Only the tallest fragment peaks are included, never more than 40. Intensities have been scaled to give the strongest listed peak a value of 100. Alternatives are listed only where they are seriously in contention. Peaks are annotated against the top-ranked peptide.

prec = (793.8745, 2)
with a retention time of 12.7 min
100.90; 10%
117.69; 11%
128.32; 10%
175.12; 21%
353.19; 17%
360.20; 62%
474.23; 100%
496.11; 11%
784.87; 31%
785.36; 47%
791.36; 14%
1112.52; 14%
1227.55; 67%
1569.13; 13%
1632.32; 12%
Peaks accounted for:
y8 2+ 474.23
b11 1227.55
y3 360.20
parent-NH3 2+ 785.36
parent-H2O 2+ 784.87
y1 175.12
b3 353.19
b10 1112.52
y7 791.36
Call: (pyro)-QQLATDRGMQDANR, highly likely
Mods: cyclisation to pyroglutamate on the N-terminus
Matched intensity: 85%
Bonds covered: 6 of 13
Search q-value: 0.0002
Protein's organism: Acididesulfobacillus acetoxydans
Order taken from the database: Q1-L3, A4-D6, G8-Q10, A12-N13

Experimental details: The sample analysed here came from Acididesulfobacillus acetoxydans. Sample conditions: strain: DSM 29876; material: cells; medium: anoxic basal medium with glycerol and yeast extract; time: mid-exponential phase; treatment: nitrate as electron acceptor (20 mM nitrate). The digesting enzyme was trypsin. Acquired on Orbitrap Exploris 480 with HCD.